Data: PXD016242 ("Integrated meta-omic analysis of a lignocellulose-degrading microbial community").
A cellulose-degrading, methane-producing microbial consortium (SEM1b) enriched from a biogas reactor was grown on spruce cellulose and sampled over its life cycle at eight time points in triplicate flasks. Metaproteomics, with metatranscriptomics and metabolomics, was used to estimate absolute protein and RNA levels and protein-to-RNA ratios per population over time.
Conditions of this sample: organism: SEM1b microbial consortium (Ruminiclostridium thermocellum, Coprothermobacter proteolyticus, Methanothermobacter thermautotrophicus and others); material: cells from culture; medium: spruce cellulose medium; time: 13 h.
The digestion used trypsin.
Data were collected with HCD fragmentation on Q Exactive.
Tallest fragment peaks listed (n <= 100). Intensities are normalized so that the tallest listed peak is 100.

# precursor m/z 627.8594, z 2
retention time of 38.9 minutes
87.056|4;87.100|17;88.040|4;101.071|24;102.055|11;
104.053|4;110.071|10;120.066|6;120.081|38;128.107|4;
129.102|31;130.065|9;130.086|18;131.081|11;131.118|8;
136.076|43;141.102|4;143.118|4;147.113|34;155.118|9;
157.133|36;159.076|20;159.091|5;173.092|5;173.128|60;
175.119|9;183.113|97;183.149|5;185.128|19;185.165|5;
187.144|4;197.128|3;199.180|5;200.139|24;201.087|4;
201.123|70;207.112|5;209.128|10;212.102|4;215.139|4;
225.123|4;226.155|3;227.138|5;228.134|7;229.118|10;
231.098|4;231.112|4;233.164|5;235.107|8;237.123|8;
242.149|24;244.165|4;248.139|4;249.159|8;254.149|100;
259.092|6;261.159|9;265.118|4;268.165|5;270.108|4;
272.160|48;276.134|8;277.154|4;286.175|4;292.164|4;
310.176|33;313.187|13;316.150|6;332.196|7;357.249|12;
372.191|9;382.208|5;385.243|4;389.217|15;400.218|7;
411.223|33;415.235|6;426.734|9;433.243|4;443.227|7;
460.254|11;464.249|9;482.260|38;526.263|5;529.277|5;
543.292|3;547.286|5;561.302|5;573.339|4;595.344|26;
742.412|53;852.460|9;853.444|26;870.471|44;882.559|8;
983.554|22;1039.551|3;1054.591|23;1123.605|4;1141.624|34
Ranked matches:
* ISALQFLATYK 0.99
Mods: none
Formula: C60H95N13O16
Calculated mass: 1253.7020 Da
Precursor error: +1.8 ppm
Cleavages seen: 10 of 10
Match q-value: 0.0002
From protein: Uncharacterized protein (Cthe_2576, A3DIJ7)
Measured neutral mass: 1253.704 Da
Fragment assignments: Imm-Q at 101.071; Imm-F at 120.081; y1-H2O at 129.102; y1-NH3 at 130.086; internal SA-CO at 131.081; Imm-Y at 136.076; y1 at 147.113; internal AL-CO at 157.133; internal SA at 159.076; internal AT at 173.092; a2 at 173.128; b2-H2O at 183.113; internal AL at 185.128; b2 at 201.123; internal FL-CO at 233.164; internal TY-CO at 237.123; internal LQ at 242.149; a3 at 244.165; internal QF-CO at 248.139; b3-H2O at 254.149; internal FL at 261.159; internal TY at 265.118; internal LAT-H2O at 268.165; b3 at 272.160; internal QF at 276.134; internal LAT at 286.175; y2-H2O at 292.164; y2 at 310.176; internal ALQ at 313.187; internal FLA at 332.196; a4 at 357.249; b4 at 385.243; internal LQF at 389.217; internal SALQ at 400.218; y3 at 411.223; y7-H2O^2 at 426.734; internal FLAT at 433.243; internal ALQF at 460.254; y4-H2O at 464.249; y4 at 482.260; y5 at 595.344; y6 at 742.412; y7-H2O at 852.460; y7-NH3 at 853.444; y7 at 870.471; y8 at 983.554; y9 at 1054.591; y10-H2O at 1123.605; y10 at 1141.624